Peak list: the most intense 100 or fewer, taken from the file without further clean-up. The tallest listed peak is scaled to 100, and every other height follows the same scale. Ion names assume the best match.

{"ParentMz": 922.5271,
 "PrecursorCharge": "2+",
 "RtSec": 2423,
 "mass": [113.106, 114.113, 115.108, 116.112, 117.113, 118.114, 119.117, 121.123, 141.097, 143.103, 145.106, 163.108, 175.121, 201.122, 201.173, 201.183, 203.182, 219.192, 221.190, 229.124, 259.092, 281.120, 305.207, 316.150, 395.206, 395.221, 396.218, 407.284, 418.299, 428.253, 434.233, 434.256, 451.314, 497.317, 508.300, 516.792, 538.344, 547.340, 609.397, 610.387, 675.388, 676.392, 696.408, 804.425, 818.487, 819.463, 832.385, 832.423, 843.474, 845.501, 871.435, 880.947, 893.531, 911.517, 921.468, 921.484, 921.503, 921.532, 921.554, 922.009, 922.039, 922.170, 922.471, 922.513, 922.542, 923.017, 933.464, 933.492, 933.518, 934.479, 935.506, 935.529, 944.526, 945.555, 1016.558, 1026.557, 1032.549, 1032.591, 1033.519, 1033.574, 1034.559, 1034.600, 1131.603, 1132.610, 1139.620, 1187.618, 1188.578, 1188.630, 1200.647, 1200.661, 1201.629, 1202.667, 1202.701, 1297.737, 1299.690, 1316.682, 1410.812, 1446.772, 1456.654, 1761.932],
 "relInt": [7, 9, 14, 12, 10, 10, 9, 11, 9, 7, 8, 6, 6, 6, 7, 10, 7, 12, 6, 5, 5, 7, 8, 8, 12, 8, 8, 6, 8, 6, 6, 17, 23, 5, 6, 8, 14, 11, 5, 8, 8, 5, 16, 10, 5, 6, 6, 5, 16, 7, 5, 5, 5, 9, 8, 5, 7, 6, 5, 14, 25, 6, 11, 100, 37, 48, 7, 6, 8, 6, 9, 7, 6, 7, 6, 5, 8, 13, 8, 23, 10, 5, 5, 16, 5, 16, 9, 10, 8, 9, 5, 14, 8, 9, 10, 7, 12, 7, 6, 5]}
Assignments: 175.121 -> y1; 428.253 -> y4; 911.517 -> y8; 1026.557 -> y9; 1139.620 -> y10; 1297.737 -> y12; 1410.812 -> y13; 434.256 -> b1; 547.340 -> b2; 818.487 -> b5; 933.518 -> b6; 893.531 -> y8-18; 113.106 -> reporter; 114.113 -> reporter; 115.108 -> reporter; 116.112 -> reporter; 117.113 -> reporter; 118.114 -> reporter; 119.117 -> reporter
Best hit: [+304.2054]-ELSALDQLELGPVR
Certainty: near certain, 99%
Modifications: an iTRAQ 8-plex tag on the N-terminus
Monoisotopic mass: 1843.0358 Da
Cleavages seen: 7 of 13
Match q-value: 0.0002
Neutral mass: 1843.040 Da
Residues whose order the peaks leave open: S3-A4, Q7-L10, G11-V13

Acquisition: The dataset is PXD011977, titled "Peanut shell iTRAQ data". Source species: Arachis hypogaea. Recorded for this sample: run type: fraction series; material: shell; extract: high-pH reversed-phase peptide fraction; itraq channels: mixed treatment conditions. The peptides come from proteins digested with trypsin. Measured on TripleTOF 5600.